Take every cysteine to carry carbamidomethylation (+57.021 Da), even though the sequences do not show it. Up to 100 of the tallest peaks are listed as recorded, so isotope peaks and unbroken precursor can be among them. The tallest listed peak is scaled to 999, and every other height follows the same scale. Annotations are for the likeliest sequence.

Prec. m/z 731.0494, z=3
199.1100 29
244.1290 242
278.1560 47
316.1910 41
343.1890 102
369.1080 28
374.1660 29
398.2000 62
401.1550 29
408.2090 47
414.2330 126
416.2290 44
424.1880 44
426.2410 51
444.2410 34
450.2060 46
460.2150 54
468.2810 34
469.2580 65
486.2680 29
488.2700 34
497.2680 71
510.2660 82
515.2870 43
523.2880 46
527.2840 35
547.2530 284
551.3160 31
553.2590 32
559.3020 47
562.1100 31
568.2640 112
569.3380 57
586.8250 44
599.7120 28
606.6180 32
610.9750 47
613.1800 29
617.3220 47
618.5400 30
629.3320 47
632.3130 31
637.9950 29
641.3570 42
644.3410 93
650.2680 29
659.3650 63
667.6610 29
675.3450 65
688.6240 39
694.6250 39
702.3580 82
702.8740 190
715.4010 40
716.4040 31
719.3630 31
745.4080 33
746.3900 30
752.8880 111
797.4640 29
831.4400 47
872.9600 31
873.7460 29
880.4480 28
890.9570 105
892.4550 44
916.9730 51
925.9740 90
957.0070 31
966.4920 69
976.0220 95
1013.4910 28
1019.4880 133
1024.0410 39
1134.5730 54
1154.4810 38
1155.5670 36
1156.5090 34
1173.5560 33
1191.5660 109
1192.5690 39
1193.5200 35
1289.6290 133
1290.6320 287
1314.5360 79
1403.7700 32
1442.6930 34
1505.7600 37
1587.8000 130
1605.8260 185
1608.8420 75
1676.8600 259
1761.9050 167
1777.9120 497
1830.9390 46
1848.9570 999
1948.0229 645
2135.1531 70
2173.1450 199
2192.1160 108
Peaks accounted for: 244.1290 -> b3; 278.1560 -> y2; 414.2330 -> b5; 450.2060 -> y4; 497.2680 -> b6-H2O; 510.2660 -> y10++; 515.2870 -> b6; 547.2530 -> y5; 675.3450 -> y6; 702.3580 -> y14++; 752.8880 -> y15++; 880.4480 -> y18-H2O++; 1024.0410 -> y21++; 1173.5560 -> y12-H2O; 1191.5660 -> y12; 1192.5690 -> y12 13C; 1290.6320 -> y13; 1587.8000 -> y16-H2O; 1605.8260 -> y16; 1676.8600 -> y17; 1777.9120 -> y18; 1830.9390 -> y19-H2O; 1848.9570 -> y19; 1948.0229 -> y20
Interpretation: SGVVATATTLVGDGSSLKPGDMK - confident
Chemical formula: C92H159N25O34S
Theoretical neutral mass: 2190.1202 Da
Precursor mass error: +2.8 ppm
Backbone bonds with an ion: 15 of 22
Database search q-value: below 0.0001
Species: Flavobacterium johnsoniae
Observed mass: 2190.126 Da
Order taken from the database: S1-G2, G12-D13, G14-L17, G20-D21, M22-K23

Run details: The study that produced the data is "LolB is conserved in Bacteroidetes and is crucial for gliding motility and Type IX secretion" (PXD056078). Sample species: Flavobacterium johnsoniae. The proteins underwent trypsin digestion. The experiment used timsTOF Pro as its mass spectrometer.